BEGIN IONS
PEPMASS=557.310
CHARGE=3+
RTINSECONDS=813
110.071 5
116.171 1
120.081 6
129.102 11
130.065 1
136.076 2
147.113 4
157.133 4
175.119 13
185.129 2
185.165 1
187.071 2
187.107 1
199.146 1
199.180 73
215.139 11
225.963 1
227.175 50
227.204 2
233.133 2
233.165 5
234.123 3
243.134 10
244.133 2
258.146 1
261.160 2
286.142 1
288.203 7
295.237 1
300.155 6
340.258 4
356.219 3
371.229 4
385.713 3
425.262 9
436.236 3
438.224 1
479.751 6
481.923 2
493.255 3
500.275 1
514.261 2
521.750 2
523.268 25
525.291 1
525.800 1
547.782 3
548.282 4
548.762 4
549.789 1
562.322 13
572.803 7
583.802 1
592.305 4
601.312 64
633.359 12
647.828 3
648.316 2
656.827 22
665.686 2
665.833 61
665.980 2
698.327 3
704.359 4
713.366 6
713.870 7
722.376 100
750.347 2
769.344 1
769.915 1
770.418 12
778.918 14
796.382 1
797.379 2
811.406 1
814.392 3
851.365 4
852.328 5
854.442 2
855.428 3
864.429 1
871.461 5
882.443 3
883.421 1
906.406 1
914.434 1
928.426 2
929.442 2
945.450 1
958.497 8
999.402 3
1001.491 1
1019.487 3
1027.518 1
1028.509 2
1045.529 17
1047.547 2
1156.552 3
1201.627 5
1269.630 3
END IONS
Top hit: LLLEGVSSTHAHHLR
How sure: almost certain
Could also be: n/a
Matched intensity: 81%
Bond coverage: 14 of 14
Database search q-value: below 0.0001
Interpreted peaks: imm H 110.071, y1 175.119, int(EG) 187.071, int(VS) 187.107, a2 199.180, int(LE-CO) 215.139, b2 227.175, int(LE) 243.134, int(EGV) 286.142, y2 288.203, int(LEG) 300.155, b3 340.258, int(LLE) 356.219, y6²⁺ 385.713, y3 425.262, y7²⁺ 436.236, y8²⁺ 479.751, y13³⁺ 481.923, y9-H2O²⁺ 514.261, y9²⁺ 523.268, y4 562.322, y10²⁺ 572.803, y11-H2O²⁺ 592.305, y11²⁺ 601.312, y5 633.359, y12-H2O²⁺ 656.827, y12²⁺ 665.833, y13-H2O²⁺ 713.366, y13-NH3²⁺ 713.870, y13²⁺ 722.376, y14-H2O²⁺ 769.915, y6 770.418, y14²⁺ 778.918, y7-NH3 854.442, y7 871.461, y8 958.497, y9-H2O 1027.518, y9-NH3 1028.509, y9 1045.529, y11 1201.627

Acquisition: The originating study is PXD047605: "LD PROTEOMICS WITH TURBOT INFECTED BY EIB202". The sample originates from Scophthalmus maximus. The sample: material: liver lipid droplets; time: 48 hours post-injection; treatment: PBS injection (control). Peptides were generated by digestion with trypsin. For these measurements the instrument was Q Exactive HF and fragmentation was done by HCD.